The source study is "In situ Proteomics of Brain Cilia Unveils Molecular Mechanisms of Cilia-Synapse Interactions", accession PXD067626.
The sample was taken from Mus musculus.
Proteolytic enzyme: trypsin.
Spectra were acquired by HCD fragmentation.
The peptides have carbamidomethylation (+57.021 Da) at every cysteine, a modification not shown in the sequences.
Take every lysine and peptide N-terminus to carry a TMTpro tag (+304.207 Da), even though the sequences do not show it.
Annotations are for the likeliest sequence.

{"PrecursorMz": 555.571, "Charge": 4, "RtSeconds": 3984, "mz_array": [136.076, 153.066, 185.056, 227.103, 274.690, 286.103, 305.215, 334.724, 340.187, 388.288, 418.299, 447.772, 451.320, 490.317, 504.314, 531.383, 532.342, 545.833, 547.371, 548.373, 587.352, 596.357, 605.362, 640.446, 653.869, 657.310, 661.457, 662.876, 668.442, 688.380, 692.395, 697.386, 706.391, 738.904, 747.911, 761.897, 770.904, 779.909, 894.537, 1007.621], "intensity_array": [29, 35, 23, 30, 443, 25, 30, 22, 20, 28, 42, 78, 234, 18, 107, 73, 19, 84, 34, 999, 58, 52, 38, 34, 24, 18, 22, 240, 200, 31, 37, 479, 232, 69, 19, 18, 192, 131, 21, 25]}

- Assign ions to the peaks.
  internal PE (227.103); y2++ (274.690); tag ion (305.215); b3++ (334.724); internal PEL (340.187); b1 (418.299); b5++ (447.772); y1 (451.320); b6++ (504.314); b2 (531.383); b7-H2O++ (545.833); y2 (548.373); b8-H2O++ (596.357); b8++ (605.362); a3 (640.446); b9-H2O++ (653.869); internal PELTTD (657.310); y3 (661.457); b9++ (662.876); b3 (668.442); b10-H2O++ (697.386); b10++ (706.391); b11-H2O++ (770.904); b11++ (779.909); b5 (894.537); b6 (1007.621)

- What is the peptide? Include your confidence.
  {"ILHPELTTDSM[Oxidation]IPK": 0.99}

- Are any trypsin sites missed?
  No missed cleavages.

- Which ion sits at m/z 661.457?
  That peak, m/z 661.457, is y3: the last 3 residues (IPK), charge 1+.

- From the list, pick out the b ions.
  b1, b2, b3, b5, b6, b8, b9, b10 and b11.

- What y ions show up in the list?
  y1, y2 and y3.